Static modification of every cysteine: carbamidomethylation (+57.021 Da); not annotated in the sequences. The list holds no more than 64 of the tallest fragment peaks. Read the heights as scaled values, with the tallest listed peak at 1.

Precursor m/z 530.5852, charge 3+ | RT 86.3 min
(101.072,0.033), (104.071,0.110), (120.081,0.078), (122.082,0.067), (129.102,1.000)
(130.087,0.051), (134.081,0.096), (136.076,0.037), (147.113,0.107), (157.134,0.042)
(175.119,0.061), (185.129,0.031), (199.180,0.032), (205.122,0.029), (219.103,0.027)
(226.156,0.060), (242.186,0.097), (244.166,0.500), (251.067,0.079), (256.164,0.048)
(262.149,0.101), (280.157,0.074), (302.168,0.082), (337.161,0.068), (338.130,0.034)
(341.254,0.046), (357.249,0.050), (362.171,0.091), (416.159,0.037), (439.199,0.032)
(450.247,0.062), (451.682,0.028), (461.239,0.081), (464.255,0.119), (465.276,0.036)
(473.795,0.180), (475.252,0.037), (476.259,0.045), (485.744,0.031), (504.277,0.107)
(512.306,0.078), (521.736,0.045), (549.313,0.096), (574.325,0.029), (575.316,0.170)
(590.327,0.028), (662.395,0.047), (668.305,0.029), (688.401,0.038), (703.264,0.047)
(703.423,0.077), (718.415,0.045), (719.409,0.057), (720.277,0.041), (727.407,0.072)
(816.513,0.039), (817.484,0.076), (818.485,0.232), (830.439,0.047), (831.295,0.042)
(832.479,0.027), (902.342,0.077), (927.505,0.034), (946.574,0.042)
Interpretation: (ac)-M(ox)NHDFQALALESR, 0.90
Calculated mass: 1588.7304 Da; Error: +2.1 ppm; Share of listed intensity explained: 15%; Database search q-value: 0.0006; Protein match: Pumilio homolog 2 (PUM2, Q8TB72)
Annotation: 575.32: y5, 504.28: y4, 262.15: y2, 120.08: F immonium, 902.34: b7, 175.12: y1, 703.26: b5, 831.30: b6, 688.40: y6, 416.16: b6++, 101.07: Q immonium, 451.68: b7++
Probably mixed in: IKVDFVIPK, charge 2, m/z 529.83; its peaks: 147.11: y1, 242.19: b2, 244.17: y2, 341.25: b3, 357.25: y3, 718.42: y6, 817.48: y7

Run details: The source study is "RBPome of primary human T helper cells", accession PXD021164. The sample under study is from Homo sapiens. The sample: material: induced regulatory CD4+ T cells; treatment: UV crosslinking; extract: oligo-dT RNA interactome capture eluate, RNase treated. Enzyme used for proteolysis: trypsin. MS2 spectra: HCD, acquired on Q Exactive HF.